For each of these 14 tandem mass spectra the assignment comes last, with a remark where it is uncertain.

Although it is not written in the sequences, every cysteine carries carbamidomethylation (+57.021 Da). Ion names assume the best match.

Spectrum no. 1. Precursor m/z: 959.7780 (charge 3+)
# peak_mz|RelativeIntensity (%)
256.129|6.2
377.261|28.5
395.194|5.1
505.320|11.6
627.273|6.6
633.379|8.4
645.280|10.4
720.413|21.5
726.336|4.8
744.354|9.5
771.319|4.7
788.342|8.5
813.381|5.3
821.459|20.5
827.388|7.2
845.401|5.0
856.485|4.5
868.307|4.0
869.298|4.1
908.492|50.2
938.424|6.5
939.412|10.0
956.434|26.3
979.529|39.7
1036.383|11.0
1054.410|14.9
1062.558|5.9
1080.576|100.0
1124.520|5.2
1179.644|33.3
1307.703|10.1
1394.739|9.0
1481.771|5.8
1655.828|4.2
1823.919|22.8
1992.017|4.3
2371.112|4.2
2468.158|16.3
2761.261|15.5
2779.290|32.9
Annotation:
y3	377.261
y4	505.320
y5	633.379
y6	720.413
y7	821.459
y8	908.492
y9	979.529
y10	1080.576
y11	1179.644
y12	1307.703
y13	1394.739
y14	1481.771
y16	1655.828
y18	1823.919
y20	1992.017
b10	1054.410
y10-H2O	1062.558
b8-H3PO4	788.342
b8-H2O	868.307
b8-NH3	869.298
b10-H3PO4	956.434
b12-H3PO4	1124.520
internal-PAS	256.129
ID: QLSTSSDS(ph)PAPASSSSQVTASTSQQPVR(+6) (0.25); or QLS(ph)TSSDSPAPASSSSQVTASTSQQPVR(+6) (0.20); or QLSTS(ph)SDSPAPASSSSQVTASTSQQPVR(+6) (0.20); or QLSTSS(ph)DSPAPASSSSQVTASTSQQPVR(+6) (0.15)

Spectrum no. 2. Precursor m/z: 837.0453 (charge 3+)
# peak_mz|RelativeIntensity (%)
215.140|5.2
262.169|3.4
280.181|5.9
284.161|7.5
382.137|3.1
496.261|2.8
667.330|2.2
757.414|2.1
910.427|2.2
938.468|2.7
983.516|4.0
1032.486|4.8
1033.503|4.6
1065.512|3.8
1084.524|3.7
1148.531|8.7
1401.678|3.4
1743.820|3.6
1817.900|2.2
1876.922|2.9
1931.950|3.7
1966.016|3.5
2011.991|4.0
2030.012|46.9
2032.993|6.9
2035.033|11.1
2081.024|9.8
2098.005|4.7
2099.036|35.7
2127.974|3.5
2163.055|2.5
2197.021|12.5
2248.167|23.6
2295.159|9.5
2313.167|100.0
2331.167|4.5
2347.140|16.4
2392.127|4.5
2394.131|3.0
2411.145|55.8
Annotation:
y2	280.181
y4	496.261
y6	757.414
y8	1033.503
y9	1148.531
y18	2127.974
b2	215.140
b3	382.137
y2-H2O	262.169
y9-CH4SO	1084.524
y12-H3PO4	1401.678
y15-H3PO4	1743.820
y16-H3PO4^2+	938.468
y18-H3PO4	2030.012
y19-H3PO4	2197.021
b3-H3PO4	284.161
ID: TLS(ph)PGK(+4)ENVS(ph)ALDM(ox)EK(+4)ESEEK(+4) (0.99)

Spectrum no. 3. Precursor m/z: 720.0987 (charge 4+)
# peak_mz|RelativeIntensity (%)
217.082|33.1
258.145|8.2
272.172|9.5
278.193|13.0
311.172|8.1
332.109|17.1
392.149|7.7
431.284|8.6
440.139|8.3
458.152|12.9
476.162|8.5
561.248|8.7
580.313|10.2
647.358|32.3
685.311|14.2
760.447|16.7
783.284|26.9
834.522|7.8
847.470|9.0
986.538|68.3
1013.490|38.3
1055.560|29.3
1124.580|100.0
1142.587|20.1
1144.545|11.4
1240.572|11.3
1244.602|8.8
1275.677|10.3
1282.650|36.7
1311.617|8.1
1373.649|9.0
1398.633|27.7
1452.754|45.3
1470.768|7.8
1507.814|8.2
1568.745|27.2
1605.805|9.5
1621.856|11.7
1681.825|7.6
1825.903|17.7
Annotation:
y2	278.193
y13	1605.805
b10	1013.490
b11	1144.545
b13	1373.649
y10-H2O	1244.602
y11-H3PO4^2+	647.358
y13-H3PO4	1507.814
ID: SVISHSVTSDMQTIEQES(ph)PIM(ox)AK(+4)PR(+6) (0.65)

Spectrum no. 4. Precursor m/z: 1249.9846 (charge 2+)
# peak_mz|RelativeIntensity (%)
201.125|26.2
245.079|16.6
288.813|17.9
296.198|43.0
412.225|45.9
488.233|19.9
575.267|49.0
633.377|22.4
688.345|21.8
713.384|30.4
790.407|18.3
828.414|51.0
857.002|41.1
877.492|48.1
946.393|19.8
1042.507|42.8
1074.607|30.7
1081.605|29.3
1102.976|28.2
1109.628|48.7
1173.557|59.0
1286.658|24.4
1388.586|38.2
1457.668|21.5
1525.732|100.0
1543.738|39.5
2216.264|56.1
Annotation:
y4	412.225
y7	713.384
y8	828.414
y10	1042.507
y11	1173.557
y12	1286.658
y15-H3PO4	1543.738
ID: MDSEDS(ph)ISS(ph)TIMDVDSTISSGR(+6) (0.25); or MDS(ph)EDSISS(ph)TIMDVDSTISSGR(+6) (0.25); or MDS(ph)EDSIS(ph)STIMDVDSTISSGR(+6) (0.10); or MDSEDS(ph)ISST(ph)IMDVDSTISSGR(+6) (0.10)

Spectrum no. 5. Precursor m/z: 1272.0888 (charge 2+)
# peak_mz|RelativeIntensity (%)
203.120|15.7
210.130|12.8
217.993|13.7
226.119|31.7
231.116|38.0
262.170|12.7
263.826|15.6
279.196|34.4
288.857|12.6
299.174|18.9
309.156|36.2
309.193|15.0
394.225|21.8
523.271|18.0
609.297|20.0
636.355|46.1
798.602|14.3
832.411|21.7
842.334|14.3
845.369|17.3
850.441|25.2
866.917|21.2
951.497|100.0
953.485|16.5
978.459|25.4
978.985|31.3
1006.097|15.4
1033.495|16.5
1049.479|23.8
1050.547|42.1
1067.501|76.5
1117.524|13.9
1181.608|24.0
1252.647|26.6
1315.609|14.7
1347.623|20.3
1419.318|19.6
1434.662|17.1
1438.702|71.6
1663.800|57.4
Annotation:
y2	279.196
y3	394.225
y4	523.271
y5	636.355
y7	850.441
y8	951.497
y9	1050.547
y10	1181.608
y11	1252.647
y13	1438.702
y15	1663.800
y15^2+	832.411
b2	231.116
y2-NH3	262.170
y16-H3PO4^2+	866.917
b6-NH3	609.297
a2	203.120
internal-PQ	226.119
internal-IQG	299.174
ID: MVIQGPSS(ph)PQGEAMVTDVLEDQK(+4) (0.90); or MVIQGPS(ph)SPQGEAMVTDVLEDQK(+4) (0.05)

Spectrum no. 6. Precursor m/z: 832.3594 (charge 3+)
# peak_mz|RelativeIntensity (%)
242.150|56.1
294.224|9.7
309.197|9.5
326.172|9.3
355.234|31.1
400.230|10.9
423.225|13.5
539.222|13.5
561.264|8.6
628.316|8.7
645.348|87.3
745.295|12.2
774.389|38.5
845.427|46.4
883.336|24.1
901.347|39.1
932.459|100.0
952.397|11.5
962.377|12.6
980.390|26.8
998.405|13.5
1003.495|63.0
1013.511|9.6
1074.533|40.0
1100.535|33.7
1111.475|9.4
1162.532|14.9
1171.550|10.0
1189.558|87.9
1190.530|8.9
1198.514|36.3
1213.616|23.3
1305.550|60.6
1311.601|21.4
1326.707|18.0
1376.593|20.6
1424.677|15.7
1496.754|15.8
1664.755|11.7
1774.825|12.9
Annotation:
y5	645.348
y6	774.389
y7	845.427
y8	932.459
y9	1003.495
y10	1074.533
y11	1189.558
y14	1496.754
y20^2+	1111.475
b7	745.295
y5-NH3	628.316
y11-H2O	1171.550
b9-H3PO4	901.347
b10-H3PO4	998.405
internal-PID	326.172
internal-PPID	423.225
ID: TATCHSSSS(ph)PPIDAASAEPYGFR(+6) (0.65); or TATCHSSS(ph)SPPIDAASAEPYGFR(+6) (0.25)

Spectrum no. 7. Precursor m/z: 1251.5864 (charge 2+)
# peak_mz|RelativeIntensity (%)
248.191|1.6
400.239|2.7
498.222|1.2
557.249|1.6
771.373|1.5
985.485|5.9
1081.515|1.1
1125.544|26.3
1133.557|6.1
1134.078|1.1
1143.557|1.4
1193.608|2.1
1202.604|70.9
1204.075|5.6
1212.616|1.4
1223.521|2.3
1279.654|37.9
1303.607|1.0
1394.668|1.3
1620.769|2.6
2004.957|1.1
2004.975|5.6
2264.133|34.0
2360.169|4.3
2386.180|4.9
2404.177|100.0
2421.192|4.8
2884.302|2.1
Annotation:
y12	1279.654
y15	1620.769
y18	2004.957
y20	2264.133
b4	498.222
b10	1223.521
b4-H3PO4	400.239
b10-H3PO4	1125.544
p-H3PO4^2+	1202.604
ID: AS(ph)PR(+6)PWTPEDPWSLYGPSPGGR(+6) (0.60)

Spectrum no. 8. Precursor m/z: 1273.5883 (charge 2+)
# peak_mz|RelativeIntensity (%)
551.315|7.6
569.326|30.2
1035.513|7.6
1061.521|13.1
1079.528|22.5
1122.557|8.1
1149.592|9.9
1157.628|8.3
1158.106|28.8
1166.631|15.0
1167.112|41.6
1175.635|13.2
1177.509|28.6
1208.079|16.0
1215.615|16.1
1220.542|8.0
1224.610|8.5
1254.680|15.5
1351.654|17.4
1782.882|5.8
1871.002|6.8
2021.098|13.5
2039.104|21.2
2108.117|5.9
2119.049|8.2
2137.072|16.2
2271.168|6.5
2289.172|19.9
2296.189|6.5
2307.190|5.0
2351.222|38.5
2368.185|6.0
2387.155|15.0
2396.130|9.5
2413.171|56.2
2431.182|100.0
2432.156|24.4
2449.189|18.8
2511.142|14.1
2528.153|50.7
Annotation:
y5	569.326
y10	1177.509
y19	2137.072
y5-H2O	551.315
y10-H3PO4	1079.528
y17-H3PO4	1871.002
y19-H3PO4	2039.104
y19-H2O	2119.049
b11-NH3	1220.542
b12-H2O	1351.654
p-H3PO4^2+	1224.610
ID: QNS(ph)PAGNK(+4)ENIK(+4)PNETS(ph)PSFSK(+4) (0.55)

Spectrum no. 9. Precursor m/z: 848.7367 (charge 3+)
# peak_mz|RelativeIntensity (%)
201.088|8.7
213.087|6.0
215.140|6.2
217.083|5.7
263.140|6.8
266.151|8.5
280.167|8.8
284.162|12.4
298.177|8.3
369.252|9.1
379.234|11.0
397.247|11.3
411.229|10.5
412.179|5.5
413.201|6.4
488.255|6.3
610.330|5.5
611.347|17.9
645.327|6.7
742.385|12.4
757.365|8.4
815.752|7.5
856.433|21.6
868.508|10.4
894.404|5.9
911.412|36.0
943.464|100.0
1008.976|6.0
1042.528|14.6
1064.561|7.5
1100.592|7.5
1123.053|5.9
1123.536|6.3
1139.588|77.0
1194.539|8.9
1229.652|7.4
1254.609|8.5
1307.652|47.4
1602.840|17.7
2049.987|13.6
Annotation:
y3	411.229
y5	611.347
y6	742.385
y7	856.433
y8	943.464
y9	1042.528
y10	1139.588
y11	1254.609
b3	298.177
b4	397.247
y19-H3PO4	2049.987
b3-H2O	280.167
b4-H2O	379.234
b11-H3PO4	1064.561
b13-H3PO4	1307.652
a4	369.252
internal-DP	213.087
internal-IT	215.140
internal-PSV-H2O	266.151
internal-PSV	284.162
internal-PTVD	413.201
ID: LPSVPTVDS(ph)VSQDPVSNMSITER(+6) (0.45); or LPSVPTVDSVS(ph)QDPVSNMSITER(+6) (0.30); or LPSVPT(ph)VDSVSQDPVSNMSITER(+6) (0.20)

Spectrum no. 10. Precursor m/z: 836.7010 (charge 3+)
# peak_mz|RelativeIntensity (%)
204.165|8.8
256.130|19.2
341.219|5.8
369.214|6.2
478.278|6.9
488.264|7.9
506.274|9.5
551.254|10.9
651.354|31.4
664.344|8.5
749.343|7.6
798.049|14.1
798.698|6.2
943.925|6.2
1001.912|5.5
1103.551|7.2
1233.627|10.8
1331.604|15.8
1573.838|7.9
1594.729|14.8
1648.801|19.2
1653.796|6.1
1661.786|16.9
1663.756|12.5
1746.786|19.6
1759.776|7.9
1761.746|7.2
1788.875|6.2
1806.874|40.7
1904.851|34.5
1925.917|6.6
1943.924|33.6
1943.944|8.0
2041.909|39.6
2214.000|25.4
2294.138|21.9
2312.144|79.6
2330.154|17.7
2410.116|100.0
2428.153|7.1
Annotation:
y6	651.354
y19^2+	1001.912
b3	256.130
b4	369.214
b5	506.274
b7	664.344
y17-H3PO4	1746.786
y19-H3PO4	1904.851
y20-H3PO4	2041.909
b5-H2O	488.264
b18-H3PO4	1759.776
a4	341.219
a5	478.278
ID: SPALHGTPTAGCGS(ph)R(+6)GPS(ph)PSASQR(+6) (0.30); or SPALHGTPT(ph)AGCGSR(+6)GPS(ph)PSASQR(+6) (0.20)

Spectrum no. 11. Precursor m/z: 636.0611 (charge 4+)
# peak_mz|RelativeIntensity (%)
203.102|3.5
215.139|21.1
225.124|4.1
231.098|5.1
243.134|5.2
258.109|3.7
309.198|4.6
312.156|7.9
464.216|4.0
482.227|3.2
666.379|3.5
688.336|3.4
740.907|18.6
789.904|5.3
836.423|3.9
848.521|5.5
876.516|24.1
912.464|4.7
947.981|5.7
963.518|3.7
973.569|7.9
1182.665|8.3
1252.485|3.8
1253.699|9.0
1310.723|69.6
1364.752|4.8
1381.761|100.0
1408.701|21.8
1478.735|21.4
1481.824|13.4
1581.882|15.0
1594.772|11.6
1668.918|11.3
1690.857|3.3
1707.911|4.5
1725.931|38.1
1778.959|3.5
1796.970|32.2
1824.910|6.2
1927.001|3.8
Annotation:
y2	309.198
y12	1408.701
y14^2+	789.904
y17^2+	912.464
y18^2+	947.981
b2	243.134
y7-H3PO4	836.423
y10-H3PO4	1182.665
y11-H3PO4	1253.699
y12-H3PO4	1310.723
y13-H3PO4	1381.761
y14-H3PO4^2+	740.907
y15-H3PO4	1581.882
y16-H3PO4	1668.918
y17-H3PO4	1725.931
y18-H3PO4	1796.970
y19-H3PO4^2+	963.518
b2-H2O	225.124
b3-H2O	312.156
a2	215.139
internal-TE-CO	203.102
internal-TE	231.098
internal-EAG	258.109
ID: ELSSTEAGSTVAGAALR(+6)PSHHS(ph)QR(+6) (0.55); or ELSSTEAGSTVAGAALR(+6)PS(ph)HHSQR(+6) (0.40)

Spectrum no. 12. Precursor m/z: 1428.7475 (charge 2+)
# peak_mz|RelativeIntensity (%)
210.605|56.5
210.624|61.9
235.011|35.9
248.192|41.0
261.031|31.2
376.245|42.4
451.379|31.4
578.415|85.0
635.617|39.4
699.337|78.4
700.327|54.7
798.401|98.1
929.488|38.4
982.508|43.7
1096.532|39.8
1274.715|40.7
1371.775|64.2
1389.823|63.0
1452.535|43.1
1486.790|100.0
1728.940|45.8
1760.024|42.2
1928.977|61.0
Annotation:
y2	248.192
y5	578.415
y11	1274.715
y13	1486.790
b9	929.488
b7-H2O	699.337
b7-NH3	700.327
b8-H2O	798.401
ID: ESTTANIVLAEIQPDFGPLTT(ph)PTK(+4)PK(+4) (0.50); or ESTTANIVLAEIQPDFGPLT(ph)TPTK(+4)PK(+4) (0.05)

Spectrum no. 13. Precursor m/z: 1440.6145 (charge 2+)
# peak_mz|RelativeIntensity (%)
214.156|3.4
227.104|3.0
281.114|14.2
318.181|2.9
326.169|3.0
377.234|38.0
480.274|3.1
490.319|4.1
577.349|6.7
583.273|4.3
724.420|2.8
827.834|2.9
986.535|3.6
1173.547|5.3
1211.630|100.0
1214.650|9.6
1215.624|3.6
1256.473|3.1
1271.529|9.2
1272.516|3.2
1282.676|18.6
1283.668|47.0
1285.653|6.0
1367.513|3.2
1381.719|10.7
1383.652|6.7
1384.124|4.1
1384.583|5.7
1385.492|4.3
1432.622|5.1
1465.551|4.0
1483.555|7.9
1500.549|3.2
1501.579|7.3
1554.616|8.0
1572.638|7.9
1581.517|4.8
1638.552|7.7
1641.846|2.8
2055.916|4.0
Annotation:
y3	377.234
y4	490.319
y5	577.349
y6	724.420
y10	1211.630
y11	1282.676
b3-NH3	326.169
b5-NH3	583.273
a2	214.156
internal-PE	227.104
ID: QITQEEDDS(ph)DEEVAPENFFSLPEK(+4) (0.90)

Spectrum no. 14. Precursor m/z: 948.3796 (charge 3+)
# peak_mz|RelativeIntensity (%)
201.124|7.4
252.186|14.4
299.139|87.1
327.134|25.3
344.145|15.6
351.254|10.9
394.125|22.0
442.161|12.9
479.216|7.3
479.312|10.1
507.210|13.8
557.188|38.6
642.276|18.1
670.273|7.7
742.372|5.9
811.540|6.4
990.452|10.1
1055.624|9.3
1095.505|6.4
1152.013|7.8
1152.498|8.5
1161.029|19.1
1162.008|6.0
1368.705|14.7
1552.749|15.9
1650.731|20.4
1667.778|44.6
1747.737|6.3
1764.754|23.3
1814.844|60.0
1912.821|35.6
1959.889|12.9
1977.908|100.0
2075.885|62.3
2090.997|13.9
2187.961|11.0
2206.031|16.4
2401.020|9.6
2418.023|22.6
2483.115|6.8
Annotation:
y2	252.186
y3	351.254
y4	479.312
y7	811.540
b2	327.134
b3	442.161
b4	557.188
b5	670.273
y12-H3PO4	1368.705
y13-H3PO4^2+	742.372
y14-H3PO4	1650.731
y16-H3PO4	1912.821
y17-H3PO4	2075.885
y19-H3PO4^2+	1152.498
a2	299.139
a5	642.276
internal-VT	201.124
internal-DDI	344.145
internal-YDD	394.125
internal-YDDI	507.210
ID: YYDDIYFDS(ph)DS(ph)EDEDR(+6)AVQVTK(+4) (0.95)

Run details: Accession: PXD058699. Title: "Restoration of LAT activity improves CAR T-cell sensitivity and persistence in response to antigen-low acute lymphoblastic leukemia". Derived from Homo sapiens. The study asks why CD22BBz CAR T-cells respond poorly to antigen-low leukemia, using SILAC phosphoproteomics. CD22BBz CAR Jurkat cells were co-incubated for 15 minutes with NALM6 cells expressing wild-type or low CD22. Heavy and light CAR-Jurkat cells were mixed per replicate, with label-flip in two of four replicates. The peptides come from proteins digested with trypsin. The mass spectrometer used for acquisition was Q Exactive HF-X. Fragments with a clear isotope pattern were recalculated as singly charged ions.